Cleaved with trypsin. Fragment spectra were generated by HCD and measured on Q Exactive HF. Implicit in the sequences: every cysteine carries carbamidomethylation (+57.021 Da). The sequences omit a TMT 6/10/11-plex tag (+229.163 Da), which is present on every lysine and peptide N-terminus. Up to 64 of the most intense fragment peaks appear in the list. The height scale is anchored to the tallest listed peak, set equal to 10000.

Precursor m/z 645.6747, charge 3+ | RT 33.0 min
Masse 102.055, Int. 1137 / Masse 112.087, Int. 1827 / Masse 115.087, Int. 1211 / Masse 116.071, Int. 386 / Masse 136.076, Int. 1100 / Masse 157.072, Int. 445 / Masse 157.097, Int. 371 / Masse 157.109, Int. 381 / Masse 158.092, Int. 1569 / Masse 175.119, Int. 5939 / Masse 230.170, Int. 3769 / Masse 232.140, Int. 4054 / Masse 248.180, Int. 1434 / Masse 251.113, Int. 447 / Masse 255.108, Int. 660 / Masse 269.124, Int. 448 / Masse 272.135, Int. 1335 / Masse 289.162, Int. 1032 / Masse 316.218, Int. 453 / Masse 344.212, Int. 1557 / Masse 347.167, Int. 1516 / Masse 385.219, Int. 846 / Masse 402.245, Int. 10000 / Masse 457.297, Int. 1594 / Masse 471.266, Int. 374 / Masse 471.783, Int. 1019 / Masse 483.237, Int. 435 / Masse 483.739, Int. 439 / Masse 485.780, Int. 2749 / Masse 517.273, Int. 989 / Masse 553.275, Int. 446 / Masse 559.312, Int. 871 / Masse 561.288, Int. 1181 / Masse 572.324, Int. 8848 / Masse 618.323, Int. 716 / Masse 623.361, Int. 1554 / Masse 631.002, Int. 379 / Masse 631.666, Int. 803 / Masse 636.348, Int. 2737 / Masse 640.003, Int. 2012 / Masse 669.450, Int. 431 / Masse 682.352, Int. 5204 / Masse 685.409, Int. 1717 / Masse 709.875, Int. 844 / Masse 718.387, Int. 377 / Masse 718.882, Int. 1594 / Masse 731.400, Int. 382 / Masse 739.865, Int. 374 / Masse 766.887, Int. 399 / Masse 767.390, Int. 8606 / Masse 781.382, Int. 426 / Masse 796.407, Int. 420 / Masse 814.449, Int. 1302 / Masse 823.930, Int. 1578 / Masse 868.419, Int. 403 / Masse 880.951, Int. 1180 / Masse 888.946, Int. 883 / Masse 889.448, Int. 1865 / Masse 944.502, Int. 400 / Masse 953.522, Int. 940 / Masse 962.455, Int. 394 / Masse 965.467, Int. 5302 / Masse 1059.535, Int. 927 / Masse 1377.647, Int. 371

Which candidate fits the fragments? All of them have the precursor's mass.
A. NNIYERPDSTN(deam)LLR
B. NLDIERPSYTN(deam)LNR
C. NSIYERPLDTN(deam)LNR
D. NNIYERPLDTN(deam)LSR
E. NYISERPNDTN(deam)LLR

Choice B, NLDIERPSYTN(deam)LNR. Count of matched b and y ions: 4 for A, 23 for B, 11 for C, 4 for D and 4 for E.

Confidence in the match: confident
What each peak is:
y1: 175.119
y2: 289.162
y3: 402.245
y4: 517.273
y5: 618.323
y6: 781.382
y7: 868.419
y8: 965.467
y8^2+: 483.237
y9^2+: 561.288
y11^2+: 682.352
y12^2+: 739.865
y13^2+: 796.407
b1: 344.212
b2: 457.297
b3: 572.324
b4: 685.409
b5: 814.449
b6^2+: 485.780
b10^2+: 709.875
b11^2+: 767.390
b12^2+: 823.930
b13^2+: 880.951
y1-H2O: 157.109
y1-NH3: 158.092
y2-NH3: 272.135
y3-NH3: 385.219
b6-NH3: 953.522
a1: 316.218
precursor-NH3^3+: 640.003
imm E: 102.055
imm R-NH3: 112.087
imm Y: 136.076
intact tag: 230.170
y8^2+ isotope: 483.739